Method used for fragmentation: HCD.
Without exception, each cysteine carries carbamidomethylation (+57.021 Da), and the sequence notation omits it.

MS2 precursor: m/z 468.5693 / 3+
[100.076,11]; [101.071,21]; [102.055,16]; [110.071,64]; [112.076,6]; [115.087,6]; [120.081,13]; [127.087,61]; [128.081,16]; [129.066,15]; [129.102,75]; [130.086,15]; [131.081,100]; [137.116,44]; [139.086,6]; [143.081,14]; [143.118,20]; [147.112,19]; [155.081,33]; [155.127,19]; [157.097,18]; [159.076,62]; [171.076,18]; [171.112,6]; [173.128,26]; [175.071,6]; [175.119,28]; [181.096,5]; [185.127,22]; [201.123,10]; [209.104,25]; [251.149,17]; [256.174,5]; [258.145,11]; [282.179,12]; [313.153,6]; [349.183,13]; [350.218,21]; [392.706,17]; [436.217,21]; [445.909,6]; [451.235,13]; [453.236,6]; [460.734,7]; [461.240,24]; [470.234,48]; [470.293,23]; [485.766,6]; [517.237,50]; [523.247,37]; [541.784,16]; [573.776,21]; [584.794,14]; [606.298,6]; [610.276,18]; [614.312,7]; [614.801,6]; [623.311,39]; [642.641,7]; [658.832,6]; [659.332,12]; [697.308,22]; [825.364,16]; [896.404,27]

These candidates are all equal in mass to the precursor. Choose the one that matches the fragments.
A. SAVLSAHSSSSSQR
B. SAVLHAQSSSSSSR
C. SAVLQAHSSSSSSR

SAVLHAQSSSSSSR, choice B.

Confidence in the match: 0.99
Assigned peaks:
- 101.071: Q immonium
- 110.071: H immonium
- 131.081: a2+
- 143.118: int(AV-CO)
- 159.076: b2+
- 171.112: int(AV)
- 175.071: int(SS)
- 175.119: y1+
- 209.104: int(HA)
- 251.149: int(LH)
- 258.145: b3+
- 349.183: y3+
- 350.218: int(VLH)
- 436.217: y4+
- 517.237: y10++
- 523.247: y5+
- 573.776: y11++
- 610.276: y6+
- 614.312: y12-H2O++
- 614.801: y12-NH3++
- 623.311: y12++
- 658.832: y13++
- 697.308: y7+
- 825.364: y8+
- 896.404: y9+